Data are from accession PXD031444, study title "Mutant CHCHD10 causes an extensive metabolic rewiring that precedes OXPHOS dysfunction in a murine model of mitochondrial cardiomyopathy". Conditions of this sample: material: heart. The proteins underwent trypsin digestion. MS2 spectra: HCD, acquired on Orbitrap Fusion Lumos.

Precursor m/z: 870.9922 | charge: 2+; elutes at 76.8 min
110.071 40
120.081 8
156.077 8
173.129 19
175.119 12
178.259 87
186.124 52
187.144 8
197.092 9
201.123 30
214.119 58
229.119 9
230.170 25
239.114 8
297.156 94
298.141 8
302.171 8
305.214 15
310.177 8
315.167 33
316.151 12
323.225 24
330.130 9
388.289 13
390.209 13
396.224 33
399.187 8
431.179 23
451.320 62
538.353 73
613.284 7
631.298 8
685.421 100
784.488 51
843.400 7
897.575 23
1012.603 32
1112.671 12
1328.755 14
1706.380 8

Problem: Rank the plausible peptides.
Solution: NVTVTDVDIVFSK[TMTpro]
Estimated confidence: secure

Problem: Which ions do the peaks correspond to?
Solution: 451.320 is y_1 | 538.353 is y_2 | 685.421 is y_3 | 784.488 is y_4 | 897.575 is y_5 | 1012.603 is y_6 | 214.119 is b_2 | 315.167 is b_3 | 197.092 is b_2-NH3 | 297.156 is b_3-H2O | 298.141 is b_3-NH3 | 396.224 is b_4-H2O | 613.284 is b_6-NH3 | 186.124 is a_2 | 173.129 is int VT-CO | 201.123 is int VT | 229.119 is int DI | 302.171 is int TVT | 316.151 is int VTD | 330.130 is int DVD | 431.179 is int TDVD | 120.081 is imm. F | 305.214 is intact tag

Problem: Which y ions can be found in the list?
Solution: y1, y2, y3, y4, y5 and y6.